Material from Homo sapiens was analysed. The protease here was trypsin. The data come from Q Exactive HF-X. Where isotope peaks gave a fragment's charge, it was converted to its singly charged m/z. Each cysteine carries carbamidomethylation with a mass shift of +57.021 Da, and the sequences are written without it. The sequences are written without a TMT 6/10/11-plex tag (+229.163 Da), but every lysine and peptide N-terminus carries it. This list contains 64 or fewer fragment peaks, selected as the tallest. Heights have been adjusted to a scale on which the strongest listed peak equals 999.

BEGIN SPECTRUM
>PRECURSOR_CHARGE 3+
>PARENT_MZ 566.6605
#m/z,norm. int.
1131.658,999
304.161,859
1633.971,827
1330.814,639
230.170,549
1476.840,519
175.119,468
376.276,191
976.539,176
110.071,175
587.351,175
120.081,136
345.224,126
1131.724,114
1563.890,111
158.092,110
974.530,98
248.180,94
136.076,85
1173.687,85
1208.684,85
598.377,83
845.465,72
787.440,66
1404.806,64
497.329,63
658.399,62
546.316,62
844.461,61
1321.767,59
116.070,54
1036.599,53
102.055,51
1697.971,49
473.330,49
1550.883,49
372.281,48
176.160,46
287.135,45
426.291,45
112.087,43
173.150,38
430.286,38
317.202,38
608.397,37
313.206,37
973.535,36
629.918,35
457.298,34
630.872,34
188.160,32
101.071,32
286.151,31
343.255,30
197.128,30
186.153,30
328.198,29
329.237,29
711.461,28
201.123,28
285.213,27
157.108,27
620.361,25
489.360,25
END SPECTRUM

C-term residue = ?
Arginine, i.e. R.

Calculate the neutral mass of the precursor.
Evaluating 3 × (m/z − 1.00728) gives 1696.960 Da.

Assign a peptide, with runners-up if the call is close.
M[Oxidation]LATLFKDER, probability 0.98

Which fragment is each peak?
304.161 -> y(2); 1330.814 -> b(8)-CH4SO; 230.170 -> intact tag; 175.119 -> y(1); 120.081 -> Imm-F; 158.092 -> y(1)-NH3; 1208.684 -> y(8); 598.377 -> b(4)-CH4SO; 497.329 -> b(3)-CH4SO; 1321.767 -> y(9); 1036.599 -> y(6); 102.055 -> Imm-E; 1697.971 -> parent; 287.135 -> y(2)-NH3; 426.291 -> b(2)-CH4SO; 112.087 -> Imm-R-NH3; 286.151 -> y(2)-H2O; 711.461 -> b(5)-CH4SO; 157.108 -> y(1)-H2O; 620.361 -> int. FKD

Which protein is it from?
COP9 signalosome complex subunit 4 (COPS4, Q9BT78), residues 245 to 254.

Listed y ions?
y1, y2, y6, y8 and y9.

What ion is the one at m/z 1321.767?
At m/z 1321.767: y(9), corresponding to the last 9 residues (LATLFKDER), charge 1+.